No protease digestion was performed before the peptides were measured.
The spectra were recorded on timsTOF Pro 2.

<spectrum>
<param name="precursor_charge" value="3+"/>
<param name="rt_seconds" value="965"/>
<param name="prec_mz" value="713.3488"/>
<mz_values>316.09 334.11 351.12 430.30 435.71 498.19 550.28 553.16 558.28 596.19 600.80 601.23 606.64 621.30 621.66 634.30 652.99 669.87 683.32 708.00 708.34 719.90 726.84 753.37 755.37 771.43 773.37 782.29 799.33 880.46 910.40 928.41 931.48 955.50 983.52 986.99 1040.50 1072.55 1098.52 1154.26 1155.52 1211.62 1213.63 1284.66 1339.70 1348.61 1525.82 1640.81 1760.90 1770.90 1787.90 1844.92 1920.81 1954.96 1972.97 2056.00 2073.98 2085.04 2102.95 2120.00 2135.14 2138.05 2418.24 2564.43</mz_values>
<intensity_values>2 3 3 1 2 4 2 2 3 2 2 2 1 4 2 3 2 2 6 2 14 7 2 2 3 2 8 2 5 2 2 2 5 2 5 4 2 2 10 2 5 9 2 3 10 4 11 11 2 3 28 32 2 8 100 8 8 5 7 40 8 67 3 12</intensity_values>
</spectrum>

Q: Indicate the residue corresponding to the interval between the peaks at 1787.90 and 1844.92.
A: Here the gap is 57.02, a match for glycine (G) with its residue mass of 57.02.

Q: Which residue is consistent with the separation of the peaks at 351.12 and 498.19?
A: The gap amounts to 147.07; the matching residue is phenylalanine (F) at residue mass 147.07.

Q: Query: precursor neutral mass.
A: Mass (neutral) 2137.025 Da, computed as (m/z − 1.00728) × 3.

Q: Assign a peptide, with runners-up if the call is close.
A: AKKDDQSPLDIKVSDFGQM(+15.99) (prob. 0.99)

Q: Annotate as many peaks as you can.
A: [(334.11, "y3-NH3"), (351.12, "y3"), (435.71, "b8(2+)"), (498.19, "y4"), (558.28, "b5"), (596.19, "y5-NH3"), (683.32, "y12(2+)"), (719.90, "b13(2+)"), (726.84, "y13(2+)"), (755.37, "b7-H2O"), (773.37, "b7"), (782.29, "y7-NH3"), (799.33, "y7"), (910.40, "y8-NH3"), (955.50, "a9"), (983.52, "b9"), (986.99, "b18(2+)"), (1040.50, "y9"), (1098.52, "b10"), (1155.52, "y10"), (1211.62, "b11"), (1339.70, "b12"), (1348.61, "y12-NH3"), (1525.82, "b14"), (1640.81, "b15"), (1770.90, "b16-NH3"), (1787.90, "b16"), (1844.92, "b17"), (1920.81, "y17-H2O"), (1954.96, "b18-H2O"), (1972.97, "b18")]

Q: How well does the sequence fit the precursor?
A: Calculated m/z: 713.3527; error: -5.4 ppm.

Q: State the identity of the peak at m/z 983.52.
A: The peak at m/z 983.52 is assigned to b9, which represents the first 9 residues (AKKDDQSPL), charge 1+.

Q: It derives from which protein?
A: Microtubule-associated protein 2 (Map2, P15146), residues 1045 to 1063.